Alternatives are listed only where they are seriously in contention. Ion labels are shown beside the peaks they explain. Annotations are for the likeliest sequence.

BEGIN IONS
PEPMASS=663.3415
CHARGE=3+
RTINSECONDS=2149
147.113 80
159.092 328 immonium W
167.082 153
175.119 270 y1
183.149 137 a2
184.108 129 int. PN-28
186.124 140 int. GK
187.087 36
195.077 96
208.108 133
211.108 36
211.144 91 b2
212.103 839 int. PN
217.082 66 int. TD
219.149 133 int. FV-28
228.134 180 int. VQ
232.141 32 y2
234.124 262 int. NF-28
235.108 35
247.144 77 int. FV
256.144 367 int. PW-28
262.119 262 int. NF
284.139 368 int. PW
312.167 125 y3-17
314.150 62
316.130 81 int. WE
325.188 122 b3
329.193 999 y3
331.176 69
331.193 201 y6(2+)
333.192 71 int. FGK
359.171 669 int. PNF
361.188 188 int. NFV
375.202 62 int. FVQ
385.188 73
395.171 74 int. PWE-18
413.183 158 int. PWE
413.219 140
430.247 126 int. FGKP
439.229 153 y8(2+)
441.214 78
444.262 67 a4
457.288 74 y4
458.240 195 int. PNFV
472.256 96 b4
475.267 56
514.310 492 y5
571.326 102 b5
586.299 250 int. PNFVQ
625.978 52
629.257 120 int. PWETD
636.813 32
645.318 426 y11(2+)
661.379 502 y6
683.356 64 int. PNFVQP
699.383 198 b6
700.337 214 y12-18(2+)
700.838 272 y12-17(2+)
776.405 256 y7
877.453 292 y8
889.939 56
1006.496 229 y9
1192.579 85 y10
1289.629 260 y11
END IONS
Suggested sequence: IPNFVQPWETDFGKPGR
Confidence: 0.99
Also possible: none
Calculated mass: 1986.9952 Da
Intensity explained: 90%
Cleavages seen: 15 of 16
From protein: Phosphoribosylformylglycinamidine synthase (purL, A0AAW4AUM6)
Residues: 343-359
Measured neutral mass: 1987.003 Da
Stretches of unproven order: I1-P2

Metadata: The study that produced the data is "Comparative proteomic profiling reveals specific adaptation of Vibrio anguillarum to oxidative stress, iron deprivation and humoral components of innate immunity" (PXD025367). The sample comes from Vibrio anguillarum. Enzymatic digestion was performed using trypsin. Note that the data were acquired on Q Exactive with HCD fragmentation.